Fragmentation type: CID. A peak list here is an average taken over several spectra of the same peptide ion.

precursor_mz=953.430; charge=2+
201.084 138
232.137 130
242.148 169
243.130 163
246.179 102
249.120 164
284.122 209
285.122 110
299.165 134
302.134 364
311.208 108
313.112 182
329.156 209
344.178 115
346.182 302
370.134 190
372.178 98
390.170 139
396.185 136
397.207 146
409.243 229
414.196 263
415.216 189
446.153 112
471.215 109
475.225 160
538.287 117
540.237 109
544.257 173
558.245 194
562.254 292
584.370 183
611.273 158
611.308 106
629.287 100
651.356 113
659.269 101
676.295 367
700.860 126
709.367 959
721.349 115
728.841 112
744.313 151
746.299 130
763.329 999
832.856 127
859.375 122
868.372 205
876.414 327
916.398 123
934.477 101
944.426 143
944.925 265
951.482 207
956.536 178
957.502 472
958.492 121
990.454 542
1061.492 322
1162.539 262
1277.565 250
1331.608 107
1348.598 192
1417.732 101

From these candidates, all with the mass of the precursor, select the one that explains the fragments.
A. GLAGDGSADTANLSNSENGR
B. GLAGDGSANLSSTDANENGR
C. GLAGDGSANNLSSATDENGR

A, namely GLAGDGSADTANLSNSENGR. Matched b and y ions per candidate: 22 for A, 14 for B and 13 for C.

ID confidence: 99%
Annotated peaks: 232.14 is y2; 346.18 is y3; 475.23 is y4; 562.25 is y5; 676.30 is y6; 763.33 is y7; 876.41 is y8; 990.45 is y9; 1061.49 is y10; 1162.54 is y11; 1277.57 is y12; 1348.60 is y13; 832.86 is y17^2+; 868.37 is y18^2+; 242.15 is b3; 299.17 is b4; 414.20 is b5; 471.22 is b6; 558.25 is b7; 629.29 is b8; 744.31 is b9; 916.40 is b11; 329.16 is y3-NH3; 659.27 is y6-NH3; 746.30 is y7-NH3; 859.38 is y8-NH3; 396.19 is b5-H2O; 540.24 is b7-H2O; 611.27 is b8-H2O; 944.43 is precursor-H2O^2+; 944.93 is precursor-NH3^2+